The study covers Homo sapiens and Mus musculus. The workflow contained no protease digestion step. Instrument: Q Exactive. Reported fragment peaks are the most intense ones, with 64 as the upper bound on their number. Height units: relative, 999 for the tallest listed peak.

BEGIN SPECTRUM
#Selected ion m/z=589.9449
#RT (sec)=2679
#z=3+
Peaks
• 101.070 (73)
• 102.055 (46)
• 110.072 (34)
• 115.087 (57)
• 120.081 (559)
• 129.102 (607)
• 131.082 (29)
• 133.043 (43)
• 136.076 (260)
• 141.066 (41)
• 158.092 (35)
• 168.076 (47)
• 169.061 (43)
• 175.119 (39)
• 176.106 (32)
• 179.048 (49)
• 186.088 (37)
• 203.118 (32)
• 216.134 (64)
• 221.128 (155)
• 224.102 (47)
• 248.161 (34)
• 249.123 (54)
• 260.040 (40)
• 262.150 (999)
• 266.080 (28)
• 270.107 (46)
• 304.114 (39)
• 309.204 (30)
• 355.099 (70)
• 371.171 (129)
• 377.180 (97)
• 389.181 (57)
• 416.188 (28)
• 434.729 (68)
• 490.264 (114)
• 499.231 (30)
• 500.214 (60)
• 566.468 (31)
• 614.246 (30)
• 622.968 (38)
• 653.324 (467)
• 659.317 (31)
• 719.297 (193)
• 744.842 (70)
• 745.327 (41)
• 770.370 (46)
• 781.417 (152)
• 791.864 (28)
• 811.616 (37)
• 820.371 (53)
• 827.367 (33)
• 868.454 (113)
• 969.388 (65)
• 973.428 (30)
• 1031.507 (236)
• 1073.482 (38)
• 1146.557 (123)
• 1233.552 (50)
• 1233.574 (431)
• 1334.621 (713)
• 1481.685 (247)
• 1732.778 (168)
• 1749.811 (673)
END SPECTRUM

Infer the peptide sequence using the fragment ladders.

For precursor m/z 589.9449 and charge 3+: neutral mass 1766.813 Da.

y series, reading in from the C-terminus, initial value water plus a proton (19.018):
y1 175.119: +156.101 = R
y2 262.150: +87.031 = S
y3 377.180: +115.030 = D
y4 490.264: +113.084 = L/I
y5 653.324: +163.060 = Y
y6 781.417: +128.093 = K
y7 868.454: +87.037 = S
y8 1031.507: +163.053 = Y
y10 1233.574: +202.067 = maybe A + M, or D + S; order not shown
y11 1334.621: +101.047 = T
y12 1481.685: +147.064 = F
MH+ minus the last y ion: 286.14 = a stretch that the mass alone does not identify

Result: [286.14]FT[202.067]YSKYLDSR, incomplete where a mass is shown. Any L could be I.

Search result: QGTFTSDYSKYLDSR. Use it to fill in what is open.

QGT weighs 286.128, for the gap of 286.14.
SD weighs 202.059, for the gap of 202.067.
The whole peptide comes to 1766.811 Da, against 1766.813 measured.

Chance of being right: 99%
Peak annotations:
a1	101.070
imm(F)	120.081
imm(Y)	136.076
a2	158.092
b2-18	168.076
b2-17	169.061
y1	175.119
b2	186.088
int SK	216.134
int TF-28	221.128
int TF	249.123
y2	262.150
b3-17	270.107
int TSD	304.114
y3	377.180
b4-18	416.188
y7^2	434.729
y4	490.264
y5	653.324
b7-18	719.297
b13-18^2	744.842
b13-17^2	745.327
y6	781.417
y13^2	791.864
y14^2	820.371
y7	868.454
b9-18	969.388
y8	1031.507
y9	1146.557
y10	1233.574
y11	1334.621
y12	1481.685